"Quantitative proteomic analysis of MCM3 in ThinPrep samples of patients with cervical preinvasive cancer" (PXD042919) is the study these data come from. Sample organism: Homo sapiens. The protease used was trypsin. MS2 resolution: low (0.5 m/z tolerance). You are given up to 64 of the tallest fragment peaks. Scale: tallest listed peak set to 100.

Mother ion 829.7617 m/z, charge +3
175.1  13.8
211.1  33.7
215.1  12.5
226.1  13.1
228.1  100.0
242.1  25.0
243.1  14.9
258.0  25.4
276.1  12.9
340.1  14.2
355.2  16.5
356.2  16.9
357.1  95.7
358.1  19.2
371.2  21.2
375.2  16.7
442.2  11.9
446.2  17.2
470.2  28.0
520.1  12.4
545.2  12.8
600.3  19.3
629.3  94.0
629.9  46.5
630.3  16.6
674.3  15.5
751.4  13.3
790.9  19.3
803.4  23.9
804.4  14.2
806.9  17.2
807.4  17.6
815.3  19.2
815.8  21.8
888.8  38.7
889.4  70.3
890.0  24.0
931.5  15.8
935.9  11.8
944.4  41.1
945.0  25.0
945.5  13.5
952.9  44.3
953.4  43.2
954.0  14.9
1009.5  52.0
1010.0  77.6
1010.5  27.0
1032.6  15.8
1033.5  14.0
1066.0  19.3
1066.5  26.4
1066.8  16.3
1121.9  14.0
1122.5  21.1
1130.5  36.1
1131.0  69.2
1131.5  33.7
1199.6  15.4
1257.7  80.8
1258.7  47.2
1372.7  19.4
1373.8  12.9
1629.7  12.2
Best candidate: VQEILQFQEDPQTKEEVASLR (confidence 99%)
Monoisotopic mass: 2486.2653 Da | Precursor mass error: -0.8 ppm | Intensity explained: 58% | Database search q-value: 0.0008 | Source protein: Periplakin (PPL, O60437) | Position in protein: 1292-1312
Peak annotations: 175.1 y1, 211.1 b2-NH3, 228.1 b2, 340.1 b3-NH3, 356.2 b6^2+, 357.1 b3, 375.2 y3, 442.2 a4, 446.2 y4, 470.2 b4, 545.2 y5, 629.3 y11^2+, 674.3 y6, 751.4 y13^2+, 803.4 y7, 804.4 y7 isotope, 806.9 y14-NH3^2+ or y14-H2O^2+, 815.8 y14^2+, 889.4 y15^2+, 931.5 y8, 952.9 y16^2+, 1010.0 y17^2+, 1032.6 y9, 1066.5 y18^2+, 1131.0 y19^2+, 1257.7 y11, 1258.7 y11 isotope, 1372.7 y12, 1373.8 y12 isotope, 1629.7 y14